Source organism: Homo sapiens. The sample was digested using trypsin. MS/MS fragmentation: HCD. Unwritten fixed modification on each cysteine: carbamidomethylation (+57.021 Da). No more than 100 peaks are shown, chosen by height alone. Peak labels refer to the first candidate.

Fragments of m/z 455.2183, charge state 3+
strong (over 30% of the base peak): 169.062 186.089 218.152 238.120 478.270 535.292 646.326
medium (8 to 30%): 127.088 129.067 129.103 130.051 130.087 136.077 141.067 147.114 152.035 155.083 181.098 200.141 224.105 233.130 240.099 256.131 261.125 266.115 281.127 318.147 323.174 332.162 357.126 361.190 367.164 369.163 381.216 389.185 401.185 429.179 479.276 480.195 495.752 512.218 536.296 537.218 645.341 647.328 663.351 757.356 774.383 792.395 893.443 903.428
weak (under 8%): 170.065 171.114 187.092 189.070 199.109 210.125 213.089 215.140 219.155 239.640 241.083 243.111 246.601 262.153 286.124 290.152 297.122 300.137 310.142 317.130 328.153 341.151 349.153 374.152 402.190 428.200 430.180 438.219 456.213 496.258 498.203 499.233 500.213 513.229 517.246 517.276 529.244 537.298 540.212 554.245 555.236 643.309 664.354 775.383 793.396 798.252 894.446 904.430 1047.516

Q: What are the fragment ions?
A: 147.11 (y1), 218.15 (y2), 381.22 (y3), 478.27 (y4), 239.64 (y4^2), 535.29 (y5), 663.35 (y6), 792.40 (y7), 893.44 (y8), 495.75 (y9^2), 1047.52 (y10), 186.09 (b2), 317.13 (b3), 374.15 (b4), 129.10 (y1-18), 130.09 (y1-17), 200.14 (y2-18), 646.33 (y6-17), 774.38 (y7-18), 438.22 (y8-18^2), 169.06 (b2-17), 357.13 (b4-17), 554.25 (b6-18), 127.09 (internal-GP-28), 155.08 (internal-GP), 171.11 (internal-PT-28), 181.10 (internal-PT-18), 189.07 (internal-MG), 199.11 (internal-PT), 233.13 (internal-PY-28), 238.12 (internal-GPT-18), 256.13 (internal-GPT), 261.13 (internal-PY), 286.12 (internal-MGP), 310.14 (internal-PTE-18), 318.15 (internal-GPY), 328.15 (internal-PTE), 332.16 (internal-PYA), 389.19 (internal-GPYA), 456.21 (internal-PTEQ), 136.08 (Y immonium), 170.07 (b2-17 isotope), 187.09 (b2 isotope), 219.16 (y2 isotope), 479.28 (y4 isotope), 496.26 (y9^2 isotope), 536.30 (y5 isotope), 537.30 (y5 2nd isotope), 647.33 (y6-17 isotope), 664.35 (y6 isotope), 775.38 (y7-18 isotope), 793.40 (y7 isotope), 894.45 (y8 isotope)

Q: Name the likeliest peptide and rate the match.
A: {"GQMGPTEQGPYAK": "99%"}